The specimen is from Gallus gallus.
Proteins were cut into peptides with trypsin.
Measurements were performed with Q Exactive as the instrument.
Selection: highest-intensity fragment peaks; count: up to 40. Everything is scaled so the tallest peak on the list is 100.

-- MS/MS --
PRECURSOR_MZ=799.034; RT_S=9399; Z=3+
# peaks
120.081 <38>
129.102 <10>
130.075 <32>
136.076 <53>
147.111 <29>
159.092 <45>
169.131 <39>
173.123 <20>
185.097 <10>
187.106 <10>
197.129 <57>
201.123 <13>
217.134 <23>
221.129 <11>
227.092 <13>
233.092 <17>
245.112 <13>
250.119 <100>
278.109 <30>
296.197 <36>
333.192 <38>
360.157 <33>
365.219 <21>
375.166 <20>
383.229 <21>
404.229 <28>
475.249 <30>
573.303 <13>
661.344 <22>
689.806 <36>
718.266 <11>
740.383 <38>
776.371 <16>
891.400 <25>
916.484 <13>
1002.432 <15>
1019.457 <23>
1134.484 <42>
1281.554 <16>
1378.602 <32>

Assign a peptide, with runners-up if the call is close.
  NYPVVSIEDPFDQDDWAAWK, probability 99%

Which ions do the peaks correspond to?
120.081 F immonium, 129.102 y1-H2O, 136.076 Y immonium, 147.111 y1, 159.092 W immonium, 187.106 int(VS), 197.129 int(PV), 201.123 int(SI), 250.119 a2, 296.197 int(PVV), 333.192 y2, 360.157 int(DPF), 375.166 b3, 383.229 int(PVVS), 404.229 y3, 573.303 b5, 661.344 y5, 689.806 y11++, 718.266 int(PFDQDD), 776.371 y6, 891.400 y7, 1002.432 y8-NH3, 1019.457 y8, 1134.484 y9, 1281.554 y10, 1378.602 y11